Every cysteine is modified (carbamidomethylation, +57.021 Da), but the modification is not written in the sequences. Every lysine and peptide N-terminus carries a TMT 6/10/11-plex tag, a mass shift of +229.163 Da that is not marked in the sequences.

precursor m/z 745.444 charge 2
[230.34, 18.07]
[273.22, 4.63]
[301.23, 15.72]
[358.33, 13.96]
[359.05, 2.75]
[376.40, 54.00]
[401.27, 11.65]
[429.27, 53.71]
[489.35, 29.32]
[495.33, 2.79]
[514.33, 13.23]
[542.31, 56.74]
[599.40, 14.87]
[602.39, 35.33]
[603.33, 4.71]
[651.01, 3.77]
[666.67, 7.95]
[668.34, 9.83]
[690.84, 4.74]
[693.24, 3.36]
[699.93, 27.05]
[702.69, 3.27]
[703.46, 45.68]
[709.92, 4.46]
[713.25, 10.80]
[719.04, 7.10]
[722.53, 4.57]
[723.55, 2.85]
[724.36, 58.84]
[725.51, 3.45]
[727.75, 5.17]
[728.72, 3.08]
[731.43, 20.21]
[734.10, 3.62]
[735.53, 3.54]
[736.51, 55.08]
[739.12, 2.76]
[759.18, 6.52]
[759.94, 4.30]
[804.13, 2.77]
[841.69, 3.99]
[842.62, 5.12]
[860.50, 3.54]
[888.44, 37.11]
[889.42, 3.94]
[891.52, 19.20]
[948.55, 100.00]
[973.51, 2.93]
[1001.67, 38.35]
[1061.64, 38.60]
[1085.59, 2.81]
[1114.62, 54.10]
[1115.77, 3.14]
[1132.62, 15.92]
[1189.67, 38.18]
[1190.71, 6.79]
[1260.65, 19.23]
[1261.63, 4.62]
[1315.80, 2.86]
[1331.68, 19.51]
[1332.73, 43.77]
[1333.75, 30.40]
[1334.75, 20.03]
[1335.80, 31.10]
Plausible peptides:
- AGAIGCELLK | almost certain
Mods: only the fixed ones | Bond coverage: 9 of 9 | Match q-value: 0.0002 | Stretches of unproven order: none
What each peak is: {"a1": 273.22, "b1": 301.23, "b2 or y1-H2O": 358.33, "y1": 376.40, "a3": 401.27, "b3": 429.27, "y2": 489.35, "a4": 514.33, "b4": 542.31, "b5": 599.40, "y3": 602.39, "y3 iso1": 603.33, "y4": 731.43, "precursor-H2O^2+": 736.51, "a7": 860.50, "b7": 888.44, "b7 iso1": 889.42, "y5": 891.52, "y6": 948.55, "a8": 973.51, "b8": 1001.67, "y7": 1061.64, "b9": 1114.62, "b9 iso1": 1115.77, "y8": 1132.62, "y9": 1189.67, "y9 iso1": 1190.71}

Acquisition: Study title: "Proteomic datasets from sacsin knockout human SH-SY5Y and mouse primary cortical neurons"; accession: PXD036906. Taxon: Mus musculus. For digestion, trypsin was used. Precursor fragmentation: CID. Fragment masses are of low resolution, good to about 0.5 m/z.